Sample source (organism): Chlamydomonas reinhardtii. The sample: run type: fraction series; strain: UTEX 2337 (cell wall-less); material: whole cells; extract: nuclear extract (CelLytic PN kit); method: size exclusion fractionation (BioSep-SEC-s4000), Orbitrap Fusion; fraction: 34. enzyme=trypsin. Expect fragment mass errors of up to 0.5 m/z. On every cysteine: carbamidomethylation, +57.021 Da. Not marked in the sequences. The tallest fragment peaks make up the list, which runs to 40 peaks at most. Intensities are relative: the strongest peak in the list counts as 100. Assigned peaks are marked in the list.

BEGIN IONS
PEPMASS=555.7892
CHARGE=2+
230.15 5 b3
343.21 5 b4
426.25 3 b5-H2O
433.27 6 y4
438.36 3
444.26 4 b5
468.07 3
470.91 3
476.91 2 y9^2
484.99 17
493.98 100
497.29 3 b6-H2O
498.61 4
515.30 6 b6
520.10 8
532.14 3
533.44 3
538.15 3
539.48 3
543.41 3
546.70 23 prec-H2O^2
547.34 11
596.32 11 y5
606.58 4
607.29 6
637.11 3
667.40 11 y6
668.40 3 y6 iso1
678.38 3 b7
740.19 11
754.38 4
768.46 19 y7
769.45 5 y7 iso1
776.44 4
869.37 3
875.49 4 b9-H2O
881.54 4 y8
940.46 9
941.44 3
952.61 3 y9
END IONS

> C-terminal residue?
K = lysine.

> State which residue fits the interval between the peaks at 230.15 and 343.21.
The gap is 113.06, which matches leucine or isoleucine (L/I), residue mass 113.08.

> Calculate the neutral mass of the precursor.
Take the m/z, subtract 1.00728, multiply what remains by 2, and you get 1109.564 Da.

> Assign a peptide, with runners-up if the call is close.
SAALTAYSQAK - secure

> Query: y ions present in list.
y4, y5, y6, y7, y8 and y9.